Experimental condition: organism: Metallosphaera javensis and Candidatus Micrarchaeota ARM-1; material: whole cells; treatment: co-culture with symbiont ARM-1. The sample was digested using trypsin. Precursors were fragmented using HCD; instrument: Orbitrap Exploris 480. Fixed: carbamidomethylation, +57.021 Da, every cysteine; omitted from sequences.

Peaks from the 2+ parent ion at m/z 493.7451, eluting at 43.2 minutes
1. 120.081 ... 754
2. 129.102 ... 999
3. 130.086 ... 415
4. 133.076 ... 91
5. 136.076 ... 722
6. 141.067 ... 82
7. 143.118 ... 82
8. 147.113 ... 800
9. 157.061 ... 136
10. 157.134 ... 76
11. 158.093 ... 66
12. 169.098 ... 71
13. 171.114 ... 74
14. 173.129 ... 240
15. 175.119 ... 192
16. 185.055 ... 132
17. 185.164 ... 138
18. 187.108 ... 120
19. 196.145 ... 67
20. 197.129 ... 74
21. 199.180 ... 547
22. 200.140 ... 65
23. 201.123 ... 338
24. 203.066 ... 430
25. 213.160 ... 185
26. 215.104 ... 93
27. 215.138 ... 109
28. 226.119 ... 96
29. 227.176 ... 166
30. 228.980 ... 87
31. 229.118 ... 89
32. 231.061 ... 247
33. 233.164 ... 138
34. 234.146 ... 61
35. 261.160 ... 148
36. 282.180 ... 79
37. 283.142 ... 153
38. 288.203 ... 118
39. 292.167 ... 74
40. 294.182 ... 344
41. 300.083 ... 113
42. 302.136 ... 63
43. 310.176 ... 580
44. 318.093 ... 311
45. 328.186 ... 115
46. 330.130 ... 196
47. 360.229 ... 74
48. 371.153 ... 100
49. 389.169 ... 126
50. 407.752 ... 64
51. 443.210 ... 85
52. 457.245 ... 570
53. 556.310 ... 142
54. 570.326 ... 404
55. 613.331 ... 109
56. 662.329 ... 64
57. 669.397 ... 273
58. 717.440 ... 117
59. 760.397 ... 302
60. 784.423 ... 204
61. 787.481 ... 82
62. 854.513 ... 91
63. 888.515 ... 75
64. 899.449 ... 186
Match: SDDVIFYK
Match probability: 0.99
PTMs: none
Elemental formula: C46H67N9O15
Matched intensity: 63%
Cleavages seen: 7 of 7
Precursor neutral mass: 985.476 Da
Residues whose order the peaks leave open: none
Assignments: 147.113 [y1], 310.176 [y2], 457.245 [y3], 570.326 [y4], 669.397 [y5], 784.423 [y6], 899.449 [y7], 203.066 [b2], 318.093 [b3], 129.102 [y1-H2O], 130.086 [y1-NH3], 292.167 [y2-H2O], 185.055 [b2-H2O], 300.083 [b3-H2O], 185.164 [internal VI-CO], 187.108 [internal DV-CO], 213.160 [internal VI], 215.104 [internal DV], 231.061 [internal DD], 233.164 [internal IF-CO], 261.160 [internal IF], 328.186 [internal DVI], 330.130 [internal DDV], 360.229 [internal VIF], 120.081 [F immonium], 136.076 [Y immonium]